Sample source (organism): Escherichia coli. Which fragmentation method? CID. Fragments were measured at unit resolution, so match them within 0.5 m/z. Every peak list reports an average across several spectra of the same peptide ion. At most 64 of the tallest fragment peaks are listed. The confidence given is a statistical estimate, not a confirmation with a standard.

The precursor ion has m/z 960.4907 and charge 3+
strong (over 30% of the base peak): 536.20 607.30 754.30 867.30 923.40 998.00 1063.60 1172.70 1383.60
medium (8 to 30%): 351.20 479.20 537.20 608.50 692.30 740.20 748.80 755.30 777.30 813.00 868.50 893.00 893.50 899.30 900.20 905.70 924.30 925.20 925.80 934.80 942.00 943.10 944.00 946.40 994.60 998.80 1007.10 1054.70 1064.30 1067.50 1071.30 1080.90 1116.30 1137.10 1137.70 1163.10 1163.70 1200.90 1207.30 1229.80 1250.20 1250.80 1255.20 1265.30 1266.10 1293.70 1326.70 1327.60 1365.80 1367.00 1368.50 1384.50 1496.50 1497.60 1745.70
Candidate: LAPVSSPDGVAGGFAGISNDSLIFAGGAGFK
Confidence: very strong, 99%
Mods: none; Chemical formula: C130H199N33O41; Intensity explained: 62%; Cleavages seen: 15 of 30; Protein match: N-acetylneuraminate epimerase (nanM, P39371); Location: 253-283; Residues the ladder does not order: L1-V4, P7-V10, A11-F14, G16-D20, S21-L22
What each peak is: 351.20 y3, 479.20 y5, 536.20 y6, 607.30 y7, 692.30 b16++ or y14++, 748.80 y15++ or b17++, 754.30 y8, 755.30 y8 isotope, 777.30 y16++, 813.00 y17++, 867.30 y9, 923.40 b10, 924.30 b10 isotope, 998.00 b22-H2O++, 1007.10 b22++, 1054.70 b23-H2O++, 1063.60 b23++, 1067.50 y11, 1137.10 b24++, 1163.10 y25++, 1172.70 b25++, 1200.90 b26++, 1229.80 b27++, 1250.20 y27++, 1265.30 b28++, 1293.70 b29++, 1326.70 b15, 1327.60 b15 isotope, 1367.00 b30++, 1383.60 y14 or b16